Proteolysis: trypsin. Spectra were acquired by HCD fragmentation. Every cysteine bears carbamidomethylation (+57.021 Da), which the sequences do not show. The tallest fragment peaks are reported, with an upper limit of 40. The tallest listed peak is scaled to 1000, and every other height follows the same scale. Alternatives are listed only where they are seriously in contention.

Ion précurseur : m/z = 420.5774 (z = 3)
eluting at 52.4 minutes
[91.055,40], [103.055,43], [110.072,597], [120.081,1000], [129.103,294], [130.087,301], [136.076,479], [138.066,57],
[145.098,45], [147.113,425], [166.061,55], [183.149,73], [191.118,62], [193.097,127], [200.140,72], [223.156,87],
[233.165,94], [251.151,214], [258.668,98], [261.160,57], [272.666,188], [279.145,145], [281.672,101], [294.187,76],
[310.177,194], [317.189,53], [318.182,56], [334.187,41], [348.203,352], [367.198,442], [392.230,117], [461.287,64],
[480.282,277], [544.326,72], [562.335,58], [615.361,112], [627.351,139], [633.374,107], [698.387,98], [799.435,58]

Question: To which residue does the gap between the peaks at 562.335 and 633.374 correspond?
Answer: They sit 71.039 apart, and that matches alanine (A) (residue mass 71.037).

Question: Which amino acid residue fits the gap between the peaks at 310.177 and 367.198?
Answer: It works out to 57.021, which fits glycine (G) (residue mass 57.021).

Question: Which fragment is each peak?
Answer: {"110.072": "imm H", "120.081": "imm F", "129.103": "y1-H2O", "130.087": "y1-NH3", "136.076": "imm Y", "147.113": "y1", "183.149": "a2", "223.156": "internal IH-CO", "233.165": "internal FL-CO", "251.151": "internal IH", "261.160": "internal FL", "272.666": "b5-H2O++", "281.672": "b5++", "310.177": "y2", "317.189": "b6++", "318.182": "internal FLG", "348.203": "b3", "367.198": "y3", "461.287": "b4", "480.282": "y4", "544.326": "b5-H2O", "562.335": "b5", "615.361": "b6-H2O", "627.351": "y5", "633.374": "b6", "698.387": "y6", "799.435": "y7"}

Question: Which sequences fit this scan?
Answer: PIHLTAFLGYK 99%

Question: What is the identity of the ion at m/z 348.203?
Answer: The annotation at m/z 348.203 is b3, which stands for the first 3 residues (PIH), charge 1+.